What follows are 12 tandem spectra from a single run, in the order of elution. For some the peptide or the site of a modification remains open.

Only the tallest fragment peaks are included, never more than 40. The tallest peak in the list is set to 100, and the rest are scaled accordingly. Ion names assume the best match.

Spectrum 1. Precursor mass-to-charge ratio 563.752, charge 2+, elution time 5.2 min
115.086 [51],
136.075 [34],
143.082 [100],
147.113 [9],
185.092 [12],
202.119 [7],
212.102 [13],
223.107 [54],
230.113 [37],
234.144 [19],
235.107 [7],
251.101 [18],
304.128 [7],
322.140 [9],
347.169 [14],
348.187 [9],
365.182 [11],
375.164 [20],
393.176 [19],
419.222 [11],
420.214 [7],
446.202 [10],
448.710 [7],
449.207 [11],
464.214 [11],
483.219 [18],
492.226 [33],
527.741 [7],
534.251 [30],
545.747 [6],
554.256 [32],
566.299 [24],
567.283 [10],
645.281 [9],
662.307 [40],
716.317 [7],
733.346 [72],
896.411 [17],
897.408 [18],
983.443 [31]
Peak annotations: 115.086 a2, 136.075 imm Y, 143.082 b2, 147.113 y1, 202.119 a3, 212.102 b3-H2O, 223.107 int. SY-CO, 230.113 b3, 234.144 y2, 235.107 int. YA, 251.101 int. SY, 304.128 int. ASY-H2O, 322.140 int. ASY, 348.187 y3, 365.182 a4, 375.164 b4-H2O, 393.176 b4, 419.222 y4, 446.202 b5-H2O, 448.710 y8++, 449.207 y8++ isotope, 464.214 b5, 483.219 y9-H2O++, 492.226 y9++, 527.741 y10++, 534.251 y5, 554.256 precursor-H2O++, 645.281 y6-NH3, 662.307 y6, 716.317 y7-NH3, 733.346 y7, 896.411 y8, 897.408 y8 isotope, 983.443 y9
Potential peptides:
#1 AASYAQDANSK picked at isotope +1 (0.90)
Share of listed intensity explained: 92%; Measured neutral mass: 1125.489 Da (M+1 peak); Residues whose order the peaks leave open: none

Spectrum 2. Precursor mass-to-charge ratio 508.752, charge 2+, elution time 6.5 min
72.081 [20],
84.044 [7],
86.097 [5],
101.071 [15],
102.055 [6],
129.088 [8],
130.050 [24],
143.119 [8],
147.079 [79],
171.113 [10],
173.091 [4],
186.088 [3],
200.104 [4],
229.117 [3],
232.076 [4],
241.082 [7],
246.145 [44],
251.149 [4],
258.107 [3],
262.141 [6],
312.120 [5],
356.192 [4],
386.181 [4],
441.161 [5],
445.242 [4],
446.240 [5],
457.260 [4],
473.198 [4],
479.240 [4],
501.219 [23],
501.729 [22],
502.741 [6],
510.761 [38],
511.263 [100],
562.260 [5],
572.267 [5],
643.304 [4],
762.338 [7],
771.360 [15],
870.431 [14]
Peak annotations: 72.081 imm V, 84.044 imm E-H2O, 101.071 imm Q, 102.055 imm E, 130.050 y1-NH3, 143.119 a2, 147.079 y1, 171.113 b2, 186.088 int. GQ, 200.104 int. AQ, 229.117 y2-NH3, 246.145 y2, 356.192 b4, 445.242 y4, 572.267 b6, 643.304 b7, 771.360 b8, 870.431 b9
Potential peptides:
#1 AVGQSEAQVQ (0.99)
Share of listed intensity explained: 50%; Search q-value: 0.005; Measured neutral mass: 1015.489 Da; Residues whose order the peaks leave open: A1-V2, G3-Q4, S5-E6

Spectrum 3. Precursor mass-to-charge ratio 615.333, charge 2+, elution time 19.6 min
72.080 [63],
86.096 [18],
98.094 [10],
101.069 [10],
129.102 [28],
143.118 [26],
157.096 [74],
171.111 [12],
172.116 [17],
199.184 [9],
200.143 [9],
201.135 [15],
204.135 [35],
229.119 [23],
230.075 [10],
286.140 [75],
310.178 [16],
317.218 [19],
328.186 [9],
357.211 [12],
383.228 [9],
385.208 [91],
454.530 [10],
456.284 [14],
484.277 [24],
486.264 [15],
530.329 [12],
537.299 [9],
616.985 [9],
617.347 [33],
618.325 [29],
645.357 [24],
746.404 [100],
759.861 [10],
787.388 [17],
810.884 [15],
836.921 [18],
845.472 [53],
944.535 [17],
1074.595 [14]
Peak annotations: 72.080 imm V, 86.096 imm L/I, 129.102 a2, 143.118 int. LG-CO, 157.096 b2, 171.111 int. LG, 204.135 y2, 229.119 int. VE, 230.075 int. N(+0.98)GG, 286.140 b3, 310.178 int. VEV-H2O, 317.218 y3, 328.186 int. VEV, 357.211 a4, 385.208 b4, 456.284 y5-NH3, 484.277 b5, 530.329 y6, 537.299 y11++, 645.357 y7, 746.404 y8, 845.472 y9, 944.535 y10
Potential peptides:
#1 GVEVVTN(+0.98)GGVLGK (0.90)
Share of listed intensity explained: 75%; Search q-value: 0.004; Measured neutral mass: 1228.651 Da; Residues whose order the peaks leave open: G1-V2, G8-V10, G12-K13

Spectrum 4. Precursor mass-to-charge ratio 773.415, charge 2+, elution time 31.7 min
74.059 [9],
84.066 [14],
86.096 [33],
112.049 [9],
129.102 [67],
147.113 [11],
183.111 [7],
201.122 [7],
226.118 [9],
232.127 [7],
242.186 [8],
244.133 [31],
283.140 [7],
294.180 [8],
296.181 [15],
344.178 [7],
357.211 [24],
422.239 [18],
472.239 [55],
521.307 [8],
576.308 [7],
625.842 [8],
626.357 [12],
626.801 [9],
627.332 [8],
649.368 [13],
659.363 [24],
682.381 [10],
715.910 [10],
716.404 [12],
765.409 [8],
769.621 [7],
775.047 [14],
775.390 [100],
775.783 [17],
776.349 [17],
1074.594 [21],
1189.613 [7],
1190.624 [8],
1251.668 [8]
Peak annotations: 86.096 imm L/I, 129.102 y1-H2O, 147.113 y1, 201.122 a2, 294.180 y2, 357.211 b3, 422.239 y4, 472.239 b4, 521.307 y5, 649.368 y7, 659.363 y14++, 715.910 y15++, 1074.594 y12, 1189.613 y13, 1190.624 y13 isotope
Potential peptides:
#1 DLKDPSAGLGAVGAFK (0.99)
Share of listed intensity explained: 47%; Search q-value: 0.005; Measured neutral mass: 1544.815 Da; Residues whose order the peaks leave open: P5-L9, G10-A11, G13-A14

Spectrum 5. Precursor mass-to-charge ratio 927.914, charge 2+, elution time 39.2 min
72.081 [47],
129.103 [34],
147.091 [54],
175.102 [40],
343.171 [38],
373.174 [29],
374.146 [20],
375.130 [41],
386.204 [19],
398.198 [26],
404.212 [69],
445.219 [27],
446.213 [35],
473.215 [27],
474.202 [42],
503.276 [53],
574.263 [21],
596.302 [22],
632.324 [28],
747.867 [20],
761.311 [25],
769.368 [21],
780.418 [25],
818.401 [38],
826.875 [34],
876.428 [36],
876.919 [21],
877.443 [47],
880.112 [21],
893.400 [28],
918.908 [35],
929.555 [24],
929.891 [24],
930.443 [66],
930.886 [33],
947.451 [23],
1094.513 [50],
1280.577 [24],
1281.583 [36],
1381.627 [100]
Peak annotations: 72.081 imm V, 129.103 y1-H2O, 375.130 b4, 386.204 y3-H2O, 404.212 y3, 474.202 b5, 503.276 y4, 632.324 y5, 761.311 b8, 769.368 y13++, 818.401 y6, 826.875 y14++, 918.908 precursor-H2O++, 947.451 y7, 1094.513 y8, 1280.577 y10, 1281.583 y10 isotope, 1381.627 y11
Potential peptides:
#1 AMN(+0.98)GVTGEFEWEVQEK (0.95)
Share of listed intensity explained: 51%; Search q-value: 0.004; Measured neutral mass: 1853.813 Da; Residues whose order the peaks leave open: A1-M2, G7-E8, Q14-K16

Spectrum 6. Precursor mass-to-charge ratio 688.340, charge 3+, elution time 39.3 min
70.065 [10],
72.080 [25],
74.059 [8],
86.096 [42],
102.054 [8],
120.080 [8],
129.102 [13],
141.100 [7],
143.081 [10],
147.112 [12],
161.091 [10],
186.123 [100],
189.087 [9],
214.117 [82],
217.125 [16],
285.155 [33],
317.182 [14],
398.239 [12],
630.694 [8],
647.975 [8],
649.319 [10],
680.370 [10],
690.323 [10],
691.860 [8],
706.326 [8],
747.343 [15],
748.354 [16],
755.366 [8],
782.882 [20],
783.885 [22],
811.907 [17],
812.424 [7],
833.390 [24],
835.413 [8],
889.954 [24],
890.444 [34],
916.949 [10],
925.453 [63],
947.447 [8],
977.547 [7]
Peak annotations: 70.065 imm P, 72.080 imm V, 74.059 y1++, 86.096 imm L/I, 120.080 imm F, 129.102 y1-H2O, 147.112 y1, 186.123 a2, 214.117 b2, 285.155 b3, 398.239 b4, 747.343 y13++, 782.882 y14++, 812.424 b8-H2O, 833.390 y15++, 916.949 y17-NH3++, 925.453 y17++
Potential peptides:
#1 NVALTAPYFHN(+0.98)GSVDTLDK (0.40)
Measured neutral mass: 2061.998 Da

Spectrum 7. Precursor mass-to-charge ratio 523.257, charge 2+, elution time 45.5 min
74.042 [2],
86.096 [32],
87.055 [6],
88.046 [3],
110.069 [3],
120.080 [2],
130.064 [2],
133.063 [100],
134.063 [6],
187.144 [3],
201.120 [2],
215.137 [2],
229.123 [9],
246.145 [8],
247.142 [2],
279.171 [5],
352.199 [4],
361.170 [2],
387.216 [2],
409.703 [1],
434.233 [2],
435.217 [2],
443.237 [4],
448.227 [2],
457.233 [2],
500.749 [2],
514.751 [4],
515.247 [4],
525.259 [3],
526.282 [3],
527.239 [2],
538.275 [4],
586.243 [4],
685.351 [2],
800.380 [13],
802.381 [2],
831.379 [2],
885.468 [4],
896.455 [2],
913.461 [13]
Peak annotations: 86.096 imm L/I, 87.055 imm N, 110.069 imm H, 120.080 imm F, 133.063 y1, 187.144 a2, 215.137 b2, 229.123 y2-NH3, 246.145 y2, 352.199 b3, 361.170 y3, 448.227 b7-H2O++, 457.233 b7++, 514.751 precursor-NH3++, 538.275 b4, 586.243 int. HWFD, 685.351 b5, 800.380 b6, 831.379 y6, 885.468 a7, 913.461 b7
Potential peptides:
#1 TIHWFDLN (0.98)
Share of listed intensity explained: 82%; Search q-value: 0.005; Measured neutral mass: 1044.499 Da; Residues whose order the peaks leave open: T1-I2

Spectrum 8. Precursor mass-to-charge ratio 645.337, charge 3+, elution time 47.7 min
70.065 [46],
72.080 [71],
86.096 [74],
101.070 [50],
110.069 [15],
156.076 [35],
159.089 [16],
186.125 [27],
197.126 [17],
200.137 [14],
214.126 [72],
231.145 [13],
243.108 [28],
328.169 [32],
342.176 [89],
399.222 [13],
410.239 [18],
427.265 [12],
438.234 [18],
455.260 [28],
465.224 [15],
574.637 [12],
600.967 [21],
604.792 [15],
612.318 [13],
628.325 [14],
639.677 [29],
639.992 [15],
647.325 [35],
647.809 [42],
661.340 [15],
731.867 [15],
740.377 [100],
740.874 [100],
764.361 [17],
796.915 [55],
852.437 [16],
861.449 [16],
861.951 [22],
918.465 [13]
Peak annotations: 72.080 imm V, 86.096 imm L/I, 101.070 imm Q, 110.069 imm H, 156.076 y1, 186.125 a2, 243.108 int. NQ, 342.176 b3, 427.265 a4, 438.234 b4-NH3, 455.260 b4, 465.224 y4, 604.792 y11++, 661.340 y12++, 740.377 y14++, 740.874 y14++ isotope, 764.361 y7, 796.915 y15++, 852.437 y16-NH3++
Potential peptides:
#1 VNQIGTLTETLDAIHTAH (0.90)
Share of listed intensity explained: 61%; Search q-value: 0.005; Measured neutral mass: 1932.989 Da; Residues whose order the peaks leave open: V1-Q3, G5-T6, T8-L11, D12-I14, H15-A17

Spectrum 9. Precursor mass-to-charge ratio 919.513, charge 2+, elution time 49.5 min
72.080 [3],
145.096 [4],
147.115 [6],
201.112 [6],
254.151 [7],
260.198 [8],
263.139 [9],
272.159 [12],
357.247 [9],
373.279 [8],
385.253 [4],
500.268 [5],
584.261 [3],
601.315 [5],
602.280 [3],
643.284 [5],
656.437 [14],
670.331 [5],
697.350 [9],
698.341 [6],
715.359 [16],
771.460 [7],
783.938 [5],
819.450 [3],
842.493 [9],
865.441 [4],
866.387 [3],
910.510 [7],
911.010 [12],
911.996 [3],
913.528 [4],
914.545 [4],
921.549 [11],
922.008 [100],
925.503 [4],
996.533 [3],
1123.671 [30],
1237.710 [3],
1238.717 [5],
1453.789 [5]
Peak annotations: 72.080 imm V, 147.115 y1, 254.151 b3-H2O, 260.198 y2, 272.159 b3, 373.279 y3, 500.268 b5, 601.315 b6, 656.437 y6, 697.350 b7-H2O, 698.341 b7-NH3, 715.359 b7, 771.460 y7, 783.938 y15++, 819.450 y16++, 842.493 y8, 910.510 precursor-H2O++, 911.010 precursor-NH3++, 913.528 y9, 925.503 b9, 996.533 b10, 1123.671 y11, 1237.710 y12, 1238.717 y12 isotope, 1453.789 y14
Potential peptides:
#1 VTAIDTNPLAADPSVIIK (0.99)
Share of listed intensity explained: 53%; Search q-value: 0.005; Measured neutral mass: 1837.011 Da; Residues whose order the peaks leave open: V1-T2, P8-L9, P13-V15

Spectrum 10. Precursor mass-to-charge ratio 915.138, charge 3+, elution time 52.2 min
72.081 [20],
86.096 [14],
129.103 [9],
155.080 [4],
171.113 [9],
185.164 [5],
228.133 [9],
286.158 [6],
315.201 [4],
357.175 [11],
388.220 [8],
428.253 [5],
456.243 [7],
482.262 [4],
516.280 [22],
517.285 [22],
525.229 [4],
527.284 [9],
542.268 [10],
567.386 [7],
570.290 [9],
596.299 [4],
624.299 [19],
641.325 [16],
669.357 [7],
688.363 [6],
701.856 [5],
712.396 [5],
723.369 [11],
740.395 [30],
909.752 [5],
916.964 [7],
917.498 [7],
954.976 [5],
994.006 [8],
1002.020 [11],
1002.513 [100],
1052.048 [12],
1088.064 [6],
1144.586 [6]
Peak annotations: 72.081 imm V, 86.096 imm L/I, 129.103 y1-H2O, 155.080 int. PG, 171.113 b2, 357.175 b4, 388.220 y4, 428.253 a5, 456.243 b5, 570.290 b6, 624.299 b7-NH3, 641.325 b7, 712.396 a8, 723.369 b8-NH3, 740.395 b8, 994.006 y21-NH3++, 1002.513 y21++, 1052.048 y22++, 1144.586 y24++
Potential peptides:
#1 VAADVNAVPPSGIAGLDAFHN(+0.98)GAPLPGSK (0.60)
Measured neutral mass: 2742.392 Da

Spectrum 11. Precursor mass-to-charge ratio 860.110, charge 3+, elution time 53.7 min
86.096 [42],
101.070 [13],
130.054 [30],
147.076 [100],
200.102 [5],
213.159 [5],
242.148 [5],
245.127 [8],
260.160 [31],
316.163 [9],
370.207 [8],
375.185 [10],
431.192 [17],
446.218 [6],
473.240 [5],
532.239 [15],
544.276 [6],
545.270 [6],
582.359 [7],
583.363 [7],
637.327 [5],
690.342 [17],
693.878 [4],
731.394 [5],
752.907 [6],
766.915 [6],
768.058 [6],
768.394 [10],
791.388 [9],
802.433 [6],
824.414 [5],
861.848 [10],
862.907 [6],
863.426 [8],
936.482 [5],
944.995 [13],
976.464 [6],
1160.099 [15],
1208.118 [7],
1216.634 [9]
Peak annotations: 86.096 imm L/I, 101.070 imm Q, 147.076 y1, 200.102 int. AQ, 213.159 int. IV, 242.148 b3, 245.127 int. PF, 260.160 y2, 316.163 int. PFA, 370.207 b4, 375.185 y3, 431.192 int. PFAD, 446.218 y4, 544.276 int. PFADL, 582.359 b6, 690.342 y6, 791.388 y7, 936.482 b20-NH3++, 944.995 b20++, 976.464 y9, 1160.099 b24++, 1208.118 b25-NH3++, 1216.634 b25++
Potential peptides:
#1 LGAQIVGVHTGLDAQAAGQTPFADLQ (0.90)
Share of listed intensity explained: 71%; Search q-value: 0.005; Measured neutral mass: 2577.308 Da; Residues whose order the peaks leave open: L1-A3, I5-V6, G7-A17, G18-Q19, P21-F22

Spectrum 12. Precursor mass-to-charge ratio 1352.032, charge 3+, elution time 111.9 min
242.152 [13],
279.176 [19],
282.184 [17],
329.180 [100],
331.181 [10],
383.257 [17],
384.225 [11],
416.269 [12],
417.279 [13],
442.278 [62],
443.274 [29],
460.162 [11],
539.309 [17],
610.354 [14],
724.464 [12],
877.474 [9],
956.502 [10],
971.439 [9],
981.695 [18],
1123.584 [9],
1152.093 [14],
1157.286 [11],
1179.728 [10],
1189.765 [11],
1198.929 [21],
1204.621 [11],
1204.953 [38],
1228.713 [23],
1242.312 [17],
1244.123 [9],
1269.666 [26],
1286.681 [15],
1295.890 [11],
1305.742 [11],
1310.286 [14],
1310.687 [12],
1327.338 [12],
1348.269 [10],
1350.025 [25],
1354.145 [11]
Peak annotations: 329.180 b3, 539.309 b5, 610.354 b6, 1123.584 y19++, 1152.093 y20++, 1286.681 y23++, 1310.687 y11
Potential peptides:
#1 SIQIPAINESESAAAVAVGEEVFGQVFN(+0.98)ETLVHQLVTR (0.35)
#2 SIQIPAINESESAAAVAVGEEVFGQVFNETLVHQ(+0.98)LVTR (0.05)
These differ only in where the modification sits.
Measured neutral mass: 4053.074 Da

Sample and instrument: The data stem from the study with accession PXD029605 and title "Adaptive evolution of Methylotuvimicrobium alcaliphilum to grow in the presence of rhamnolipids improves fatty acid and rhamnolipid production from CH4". Sample organism: Methylotuvimicrobium alcaliphilum 20Z. The study asks how a Methylotuvimicrobium alcaliphilum strain adapted by laboratory evolution to tolerate rhamnolipids differs from its parent when grown on methane without rhamnolipids. The wild-type and adapted (DASS) strains were grown in triplicate in Pi medium under methane–air, and cells were harvested at 24 and 48 h for whole-proteome analysis. Proteomic results were combined with metabolite and fatty acid measurements. Batch cultures in 10 ml Pi medium (3% NaCl) under methane:air at 30°C; cells harvested at 24 and 48 h, stored at −80°C; whole-proteome digestion and LC-MS/MS per published protocol; label-free NSAF quantification. Experimental condition: material: cells; medium: Pi medium with methane. Protein digestion was performed with trypsin. Mass spectrometer: 6550 iFunnel Q-TOF LC/MS.